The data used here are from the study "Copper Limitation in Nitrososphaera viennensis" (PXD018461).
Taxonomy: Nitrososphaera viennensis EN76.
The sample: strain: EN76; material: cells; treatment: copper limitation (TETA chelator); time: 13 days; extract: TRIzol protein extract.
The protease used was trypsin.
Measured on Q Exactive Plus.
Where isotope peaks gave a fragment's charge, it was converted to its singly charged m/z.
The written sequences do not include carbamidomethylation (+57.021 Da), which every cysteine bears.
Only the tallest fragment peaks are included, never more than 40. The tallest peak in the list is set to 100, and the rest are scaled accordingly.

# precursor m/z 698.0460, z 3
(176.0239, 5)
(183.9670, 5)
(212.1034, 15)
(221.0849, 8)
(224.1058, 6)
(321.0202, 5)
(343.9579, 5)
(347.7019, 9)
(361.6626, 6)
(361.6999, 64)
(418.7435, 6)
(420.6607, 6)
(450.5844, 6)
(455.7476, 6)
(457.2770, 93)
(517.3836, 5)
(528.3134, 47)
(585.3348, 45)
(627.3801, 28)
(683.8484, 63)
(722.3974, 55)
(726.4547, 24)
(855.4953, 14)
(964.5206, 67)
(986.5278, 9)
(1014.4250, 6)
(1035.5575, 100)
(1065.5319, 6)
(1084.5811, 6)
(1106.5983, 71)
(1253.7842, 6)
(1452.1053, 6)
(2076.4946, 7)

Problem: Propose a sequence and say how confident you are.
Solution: RILSDHIEAAMEVVAPNVK, 99%

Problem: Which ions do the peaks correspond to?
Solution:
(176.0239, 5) ?
(183.9670, 5) ?
(212.1034, 15) int. PN
(221.0849, 8) ?
(224.1058, 6) ?
(321.0202, 5) ?
(343.9579, 5) ?
(347.7019, 9) ?
(361.6626, 6) ?
(361.6999, 64) b6 2+
(418.7435, 6) ?
(420.6607, 6) ?
(450.5844, 6) ?
(455.7476, 6) ?
(457.2770, 93) y4
(517.3836, 5) ?
(528.3134, 47) y5
(585.3348, 45) b5
(627.3801, 28) y6
(683.8484, 63) b12 2+
(722.3974, 55) b6
(726.4547, 24) y7
(855.4953, 14) y8
(964.5206, 67) b8
(986.5278, 9) y9
(1014.4250, 6) ?
(1035.5575, 100) b9
(1065.5319, 6) ?
(1084.5811, 6) ?
(1106.5983, 71) b10
(1253.7842, 6) ?
(1452.1053, 6) ?
(2076.4946, 7) ?

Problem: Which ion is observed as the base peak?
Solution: At m/z 1035.5575: b9, corresponding to the first 9 residues (RILSDHIEA), charge 1+.